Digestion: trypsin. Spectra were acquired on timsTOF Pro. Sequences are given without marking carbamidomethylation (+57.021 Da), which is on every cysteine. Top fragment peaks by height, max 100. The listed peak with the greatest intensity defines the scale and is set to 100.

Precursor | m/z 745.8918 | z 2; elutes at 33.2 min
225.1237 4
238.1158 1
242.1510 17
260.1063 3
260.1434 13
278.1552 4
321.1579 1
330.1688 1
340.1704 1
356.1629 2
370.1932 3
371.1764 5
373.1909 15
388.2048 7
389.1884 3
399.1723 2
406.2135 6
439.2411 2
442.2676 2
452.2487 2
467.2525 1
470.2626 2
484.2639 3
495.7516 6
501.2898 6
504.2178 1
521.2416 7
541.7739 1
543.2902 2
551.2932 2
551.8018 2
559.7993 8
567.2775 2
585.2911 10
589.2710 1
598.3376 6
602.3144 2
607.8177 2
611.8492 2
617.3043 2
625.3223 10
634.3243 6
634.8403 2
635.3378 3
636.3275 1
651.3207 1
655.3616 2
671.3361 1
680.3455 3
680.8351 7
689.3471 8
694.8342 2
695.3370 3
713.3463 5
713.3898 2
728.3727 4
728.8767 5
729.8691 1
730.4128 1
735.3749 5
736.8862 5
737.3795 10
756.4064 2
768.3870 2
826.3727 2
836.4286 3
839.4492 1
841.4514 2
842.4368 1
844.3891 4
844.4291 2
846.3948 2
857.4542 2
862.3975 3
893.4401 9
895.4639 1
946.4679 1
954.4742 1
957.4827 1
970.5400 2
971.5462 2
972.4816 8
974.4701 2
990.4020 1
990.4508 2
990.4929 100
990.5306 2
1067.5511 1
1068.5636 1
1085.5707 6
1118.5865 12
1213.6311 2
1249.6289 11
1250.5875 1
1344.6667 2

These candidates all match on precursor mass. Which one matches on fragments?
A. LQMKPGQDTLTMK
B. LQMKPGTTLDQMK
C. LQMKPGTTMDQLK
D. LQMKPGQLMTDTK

LQMKPGTTLDQMK, option B. Matches among the b and y ions: 17 for A, 26 for B, 19 for C and 15 for D.

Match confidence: 99%
Annotated peaks:
- 278.1552: y(2)
- 406.2135: y(3)
- 521.2416: y(4)
- 634.3243: y(5)
- 735.3749: y(6)
- 836.4286: y(7)
- 893.4401: y(8)
- 990.4929: y(9)
- 495.7516: y(9)^2
- 1118.5865: y(10)
- 559.7993: y(10)^2
- 1249.6289: y(11)
- 625.3223: y(11)^2
- 689.3471: y(12)^2
- 242.1510: b(2)
- 373.1909: b(3)
- 501.2898: b(4)
- 598.3376: b(5)
- 655.3616: b(6)
- 756.4064: b(7)
- 857.4542: b(8)
- 970.5400: b(9)
- 1085.5707: b(10)
- 543.2902: b(10)^2
- 1213.6311: b(11)
- 1344.6667: b(12)
- 260.1434: y(2)-H2O
- 388.2048: y(3)-H2O
- 389.1884: y(3)-NH3
- 504.2178: y(4)-NH3
- 617.3043: y(5)-NH3
- 972.4816: y(9)-H2O
- 551.2932: y(10)-NH3^2
- 680.3455: y(12)-H2O^2
- 680.8351: y(12)-NH3^2
- 225.1237: b(2)-NH3
- 356.1629: b(3)-NH3
- 484.2639: b(4)-NH3
- 370.1932: b(7)-NH3^2
- 839.4492: b(8)-H2O
- 1067.5511: b(10)-H2O
- 736.8862: parent-H2O^2
- 737.3795: parent-NH3^2
- 260.1063: QM internal
- 330.1688: TLD internal
- 470.2626: PGTTL internal
- 585.2911: PGTTLD internal
- 971.5462: b(9) 13C
- 1068.5636: b(10)-H2O 13C